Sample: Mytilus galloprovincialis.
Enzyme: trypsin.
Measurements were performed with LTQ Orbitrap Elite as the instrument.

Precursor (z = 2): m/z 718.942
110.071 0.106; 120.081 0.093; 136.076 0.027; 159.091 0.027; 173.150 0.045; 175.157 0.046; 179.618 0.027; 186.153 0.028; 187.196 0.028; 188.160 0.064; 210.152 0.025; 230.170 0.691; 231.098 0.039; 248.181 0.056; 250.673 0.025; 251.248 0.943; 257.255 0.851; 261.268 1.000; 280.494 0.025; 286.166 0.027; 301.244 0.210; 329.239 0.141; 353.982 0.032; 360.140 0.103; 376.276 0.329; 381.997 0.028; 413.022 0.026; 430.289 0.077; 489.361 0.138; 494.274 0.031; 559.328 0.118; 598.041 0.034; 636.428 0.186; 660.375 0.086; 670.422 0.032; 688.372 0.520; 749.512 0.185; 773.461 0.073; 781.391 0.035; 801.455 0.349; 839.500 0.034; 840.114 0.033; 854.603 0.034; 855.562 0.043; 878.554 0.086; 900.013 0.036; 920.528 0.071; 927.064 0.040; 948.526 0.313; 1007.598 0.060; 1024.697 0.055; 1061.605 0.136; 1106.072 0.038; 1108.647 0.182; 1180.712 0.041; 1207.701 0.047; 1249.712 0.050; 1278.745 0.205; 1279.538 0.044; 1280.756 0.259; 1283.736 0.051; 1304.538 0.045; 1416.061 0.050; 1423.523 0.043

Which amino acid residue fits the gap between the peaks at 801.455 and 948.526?
A residue mass of 147.068, that of phenylalanine (F), matches the observed gap of 147.071.

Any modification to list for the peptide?
Yes, the peptide is modified: a TMT 6/10/11-plex tag on the N-terminus and a TMT 6/10/11-plex tag on K8.

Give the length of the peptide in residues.
A total of 8 residues.

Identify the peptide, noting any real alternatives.
* (tmt)-VTEEIFLK(tmt)	99%

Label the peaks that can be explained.
230.170 = whole tag | 688.372 = b4 | 801.455 = b5 | 376.276 = y1 | 948.526 = b6 | 301.244 = a1 | 636.428 = y3 | 749.512 = y4 | 1108.647 = y7 | 329.239 = b1 | 489.361 = y2 | 1061.605 = b7 | 559.328 = b3 | 360.140 = internal-TEE | 120.081 = immonium F | 878.554 = y5 | 660.375 = a4 | 430.289 = b2 | 773.461 = a5 | 920.528 = a6 | 1007.598 = y6